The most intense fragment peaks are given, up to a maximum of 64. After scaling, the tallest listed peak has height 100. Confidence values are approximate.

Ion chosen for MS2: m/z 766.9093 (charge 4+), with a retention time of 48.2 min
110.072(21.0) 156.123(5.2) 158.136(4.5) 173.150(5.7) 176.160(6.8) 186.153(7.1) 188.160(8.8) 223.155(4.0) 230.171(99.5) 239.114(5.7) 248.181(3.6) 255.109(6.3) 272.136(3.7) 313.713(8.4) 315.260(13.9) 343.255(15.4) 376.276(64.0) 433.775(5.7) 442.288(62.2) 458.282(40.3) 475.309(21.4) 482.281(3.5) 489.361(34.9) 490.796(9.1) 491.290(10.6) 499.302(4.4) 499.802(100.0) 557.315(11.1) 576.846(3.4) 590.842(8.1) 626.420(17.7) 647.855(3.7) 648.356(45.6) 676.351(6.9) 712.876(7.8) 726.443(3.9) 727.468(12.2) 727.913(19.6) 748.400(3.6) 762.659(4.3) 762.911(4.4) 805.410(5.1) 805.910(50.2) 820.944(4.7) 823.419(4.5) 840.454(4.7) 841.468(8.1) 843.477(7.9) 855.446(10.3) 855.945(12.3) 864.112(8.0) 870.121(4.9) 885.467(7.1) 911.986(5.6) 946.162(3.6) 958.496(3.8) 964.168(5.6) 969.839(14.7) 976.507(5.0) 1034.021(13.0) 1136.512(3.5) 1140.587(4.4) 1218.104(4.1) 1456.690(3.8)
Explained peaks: 376.276 -> y1 +K(tmt), 489.361 -> y2 +I, 626.420 -> y3 +H, 313.713 -> y3^2+, 727.468 -> y4 +T, 442.288 -> y5^2+ +R, 499.802 -> y6^2+ +D, 557.315 -> y7^2+ +D, 727.913 -> y10^2+ +VLE, 820.944 -> y12^2+ +AD, 885.467 -> y13^2+ +E, 343.255 -> b1 +(tmt)-I, 458.282 -> b2 +D, 676.351 -> b3 +W(diox), 823.419 -> b4 +F, 590.842 -> b5^2+ +K(tmt), 648.356 -> b6^2+ +D, 712.876 -> b7^2+ +E, 748.400 -> b8^2+ +A, 805.910 -> b9^2+ +D, 855.446 -> b10^2+ +V, 911.986 -> b11^2+ +L, 976.507 -> b12^2+ +E, 1034.021 -> b13^2+ +D, 433.775 -> y5-17^2+, 490.796 -> y6-18^2+, 491.290 -> y6-17^2+, 805.410 -> b4-18, 315.260 -> a1, 762.659 -> precursor-17^4+, 239.114 -> int. TH, 272.136 -> int. DR, 110.072 -> immonium H, 230.171 -> cleaved tag, 762.911 -> precursor-17^4+ 13C, 855.945 -> b10^2+ 13C
Potential peptides: {"(tmt)-IDW(diox)FK(tmt)DEADVLEDDRTHIK(tmt)": "highly likely, 90%"}
Modifications: a TMT 6/10/11-plex tag on the N-terminus, dioxidation on W3, a TMT 6/10/11-plex tag on K5 and a TMT 6/10/11-plex tag on K19 | Formula: C128[13C]12H217N30[15N]3O43 | Intensity explained: 82% | Cleavages seen: 18 of 18 | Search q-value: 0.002 | From protein: Titin (Ttn, A2ASS6) | Residues: 18639-18657 | Observed mass: 3063.608 Da

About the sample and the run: The sample was prepared from Mus musculus. Conditions of this sample: strain: C57BL/6 background; material: tibialis anterior muscle; health: mixed: healthy and Duchenne muscular dystrophy models; time: 80 weeks of age; multiplexed genotypes: wild type, mdx, mdx52 (3 mice each); fraction: IEF fraction 40. The digesting enzyme was trypsin. Spectra from Q Exactive, fragmentation method HCD.